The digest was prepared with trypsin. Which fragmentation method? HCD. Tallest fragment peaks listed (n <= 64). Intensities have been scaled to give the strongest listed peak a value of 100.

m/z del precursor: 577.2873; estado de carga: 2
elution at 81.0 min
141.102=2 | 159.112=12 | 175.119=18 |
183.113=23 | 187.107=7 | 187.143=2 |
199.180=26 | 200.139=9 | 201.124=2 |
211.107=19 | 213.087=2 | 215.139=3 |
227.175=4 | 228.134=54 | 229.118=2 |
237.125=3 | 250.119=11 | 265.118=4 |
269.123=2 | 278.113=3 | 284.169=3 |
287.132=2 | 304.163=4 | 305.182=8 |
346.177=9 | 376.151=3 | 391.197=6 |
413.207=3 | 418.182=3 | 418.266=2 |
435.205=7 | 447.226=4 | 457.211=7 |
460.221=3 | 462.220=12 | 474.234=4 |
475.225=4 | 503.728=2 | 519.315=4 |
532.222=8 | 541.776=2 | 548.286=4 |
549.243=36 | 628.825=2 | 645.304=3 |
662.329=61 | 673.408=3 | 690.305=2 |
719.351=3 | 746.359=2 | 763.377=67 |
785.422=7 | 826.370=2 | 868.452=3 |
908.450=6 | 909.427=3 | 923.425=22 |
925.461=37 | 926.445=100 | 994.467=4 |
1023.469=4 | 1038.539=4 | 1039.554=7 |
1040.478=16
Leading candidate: LNYTINMER 99%
Modified residues: none
Monoisotopic mass: 1152.5597 Da
Precursor error: +0.3 ppm
Share of listed intensity explained: 64%
Cleavages seen: 8 of 8
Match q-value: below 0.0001
Source protein: Uncharacterized protein (Bd0674, Q6MQ13)
Taxon: Bdellovibrio bacteriovorus
Order not fixed by the main ion series: none
Fragment assignments:
141.102=2 ? | 159.112=12 ? | 175.119=18 y1 |
183.113=23 ? | 187.107=7 ? | 187.143=2 int TI-CO |
199.180=26 ? | 200.139=9 a2 | 201.124=2 ? |
211.107=19 b2-NH3 | 213.087=2 ? | 215.139=3 int TI |
227.175=4 ? | 228.134=54 b2 | 229.118=2 ? |
237.125=3 int YT-CO | 250.119=11 int NY-CO | 265.118=4 int YT |
269.123=2 ? | 278.113=3 int NY | 284.169=3 ? |
287.132=2 y2-NH3 | 304.163=4 y2 | 305.182=8 ? |
346.177=9 ? | 376.151=3 ? | 391.197=6 b3 |
413.207=3 ? | 418.182=3 ? | 418.266=2 ? |
435.205=7 y3 | 447.226=4 ? | 457.211=7 ? |
460.221=3 int TINM | 462.220=12 ? | 474.234=4 b4-H2O |
475.225=4 b4-NH3 | 503.728=2 ? | 519.315=4 ? |
532.222=8 y4-NH3 | 541.776=2 ? | 548.286=4 ? |
549.243=36 y4 | 628.825=2 ? | 645.304=3 y5-NH3 |
662.329=61 y5 | 673.408=3 ? | 690.305=2 ? |
719.351=3 ? | 746.359=2 y6-NH3 | 763.377=67 y6 |
785.422=7 ? | 826.370=2 ? | 868.452=3 ? |
908.450=6 ? | 909.427=3 ? | 923.425=22 ? |
925.461=37 ? | 926.445=100 y7 | 994.467=4 ? |
1023.469=4 y8-NH3 | 1038.539=4 ? | 1039.554=7 ? |
1040.478=16 y8
Likely interfering peptide: ILGGYETLSAK/2 at m/z 576.32, with b2 227.175, y3 305.182, y4 418.266, y5 519.315, y9 925.461